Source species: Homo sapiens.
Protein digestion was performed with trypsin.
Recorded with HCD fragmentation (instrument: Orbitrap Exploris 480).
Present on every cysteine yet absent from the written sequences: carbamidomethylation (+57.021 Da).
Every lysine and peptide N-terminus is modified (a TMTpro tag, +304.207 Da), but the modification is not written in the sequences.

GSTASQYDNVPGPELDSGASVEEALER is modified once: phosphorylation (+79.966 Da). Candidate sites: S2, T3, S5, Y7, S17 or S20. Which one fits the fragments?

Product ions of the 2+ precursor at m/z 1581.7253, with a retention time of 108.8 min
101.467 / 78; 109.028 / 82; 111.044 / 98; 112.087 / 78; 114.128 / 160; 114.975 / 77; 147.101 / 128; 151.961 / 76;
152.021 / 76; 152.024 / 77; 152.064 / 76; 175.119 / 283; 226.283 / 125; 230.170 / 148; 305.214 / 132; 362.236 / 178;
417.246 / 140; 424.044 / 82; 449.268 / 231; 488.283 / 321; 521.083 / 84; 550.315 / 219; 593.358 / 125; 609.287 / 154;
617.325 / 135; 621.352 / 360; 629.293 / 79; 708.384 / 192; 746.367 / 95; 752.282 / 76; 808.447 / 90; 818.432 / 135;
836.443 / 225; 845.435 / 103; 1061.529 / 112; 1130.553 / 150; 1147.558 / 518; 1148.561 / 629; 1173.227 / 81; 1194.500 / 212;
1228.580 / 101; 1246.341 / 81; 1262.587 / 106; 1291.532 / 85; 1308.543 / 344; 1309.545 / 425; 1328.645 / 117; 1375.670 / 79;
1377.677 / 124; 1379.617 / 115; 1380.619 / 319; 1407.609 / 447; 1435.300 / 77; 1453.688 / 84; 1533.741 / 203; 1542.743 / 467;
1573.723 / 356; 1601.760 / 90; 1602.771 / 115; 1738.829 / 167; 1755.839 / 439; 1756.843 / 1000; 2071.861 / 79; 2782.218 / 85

Take b5 at 708.384 and b6 at 836.443: this evidence fits Y7 and not S5. Checked against b3 at 550.315, b4 at 621.352 and b6 at 836.443: Y7 fits, no fit for T3. Fits Y7, not S2: b2 at 449.268, b4 at 621.352 and b6 at 836.443. The site turns out to be Y7: GSTASQY[Phospho]DNVPGPELDSGASVEEALER.

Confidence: 0.99
Peak identities: 175.12 [y1 +R] | 417.25 [y3 +LE] | 488.28 [y4 +A] | 617.33 [y5 +E] | 746.37 [y6 +E] | 845.44 [y7 +V] | 1147.56 [y11] | 1262.59 [y12 +D] | 1375.67 [y13 +L] | 1601.76 [y15 +PE] | 1755.84 [y17 +PG] | 362.24 [b1 +G] | 449.27 [b2 +S] | 550.32 [b3 +T] | 621.35 [b4 +A] | 708.38 [b5 +S] | 836.44 [b6 +Q] | 1194.50 [b8 +Y[Phospho]D] | 1308.54 [b9 +N] | 1407.61 [b10 +V] | 818.43 [b6-H2O] | 593.36 [a4] | 808.45 [a6] | 1379.62 [a10] | 609.29 [int(PGPELD)] | 112.09 [imm(R-NH3)] | 305.21 [tag ion] | 1148.56 [y11 isotope] | 1309.55 [b9 isotope] | 1602.77 [y15 isotope]